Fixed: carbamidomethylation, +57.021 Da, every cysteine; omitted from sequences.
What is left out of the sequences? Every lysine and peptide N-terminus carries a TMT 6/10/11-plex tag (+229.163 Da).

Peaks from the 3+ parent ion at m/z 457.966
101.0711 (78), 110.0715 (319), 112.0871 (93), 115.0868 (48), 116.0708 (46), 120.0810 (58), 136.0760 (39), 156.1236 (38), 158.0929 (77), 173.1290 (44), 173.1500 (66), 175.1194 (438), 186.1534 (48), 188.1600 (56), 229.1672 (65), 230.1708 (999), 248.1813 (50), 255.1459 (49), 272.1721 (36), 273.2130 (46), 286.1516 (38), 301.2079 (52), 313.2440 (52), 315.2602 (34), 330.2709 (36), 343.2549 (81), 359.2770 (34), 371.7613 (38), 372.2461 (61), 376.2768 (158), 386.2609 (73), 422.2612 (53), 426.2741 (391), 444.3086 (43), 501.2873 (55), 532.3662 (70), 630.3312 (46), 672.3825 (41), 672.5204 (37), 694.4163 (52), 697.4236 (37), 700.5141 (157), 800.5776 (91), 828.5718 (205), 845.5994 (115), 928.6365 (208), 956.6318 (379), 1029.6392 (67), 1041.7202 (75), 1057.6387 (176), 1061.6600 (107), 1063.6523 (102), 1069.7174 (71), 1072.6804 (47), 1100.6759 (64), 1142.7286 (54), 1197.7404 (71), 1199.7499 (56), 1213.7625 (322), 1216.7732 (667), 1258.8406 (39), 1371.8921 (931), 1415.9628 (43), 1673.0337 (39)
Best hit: LKQQLQR 0.99
Molecular formula: C55[13C]8H112N16[15N]2O15
Monoisotopic mass: 1370.8764 Da
Share of listed intensity explained: 50%
Bond coverage: 6 of 6
Precursor neutral mass: 1370.876 Da
Labelled peaks:
101.0711 78 immonium Q
110.0715 319 unknown
112.0871 93 immonium R-NH3
115.0868 48 unknown
116.0708 46 unknown
120.0810 58 unknown
136.0760 39 unknown
156.1236 38 unknown
158.0929 77 y1-NH3
173.1290 44 unknown
173.1500 66 unknown
175.1194 438 y1
186.1534 48 unknown
188.1600 56 unknown
229.1672 65 unknown
230.1708 999 intact tag
248.1813 50 unknown
255.1459 49 unknown
272.1721 36 unknown
273.2130 46 unknown
286.1516 38 y2-NH3
301.2079 52 unknown
313.2440 52 unknown
315.2602 34 a1
330.2709 36 unknown
343.2549 81 b1
359.2770 34 unknown
371.7613 38 unknown
372.2461 61 unknown
376.2768 158 unknown
386.2609 73 unknown
422.2612 53 unknown
426.2741 391 unknown
444.3086 43 unknown
501.2873 55 unknown
532.3662 70 unknown
630.3312 46 unknown
672.3825 41 y5
672.5204 37 a2
694.4163 52 unknown
697.4236 37 unknown
700.5141 157 b2
800.5776 91 a3
828.5718 205 b3
845.5994 115 unknown
928.6365 208 a4
956.6318 379 b4
1029.6392 67 y6
1041.7202 75 a5
1057.6387 176 unknown
1061.6600 107 unknown
1063.6523 102 unknown
1069.7174 71 b5
1072.6804 47 unknown
1100.6759 64 unknown
1142.7286 54 unknown
1197.7404 71 unknown
1199.7499 56 unknown
1213.7625 322 unknown
1216.7732 667 unknown
1258.8406 39 unknown
1371.8921 931 prec
1415.9628 43 unknown
1673.0337 39 unknown

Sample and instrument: The sample analysed here came from Homo sapiens. Recorded for this sample: strain: iPSC line with NKX2-1 GFP and SFTPC tdTomato reporters; material: iPSC-derived alveolar epithelial type 2 cells; genotype: doxycycline-inducible KRAS G12D in AAVS1; extract: whole proteome; tmt mix: doxycycline vs vehicle. Protein digestion was performed with trypsin. The instrument used was Q Exactive HF-X. The software merged each recognised isotope cluster into one peak at charge 1.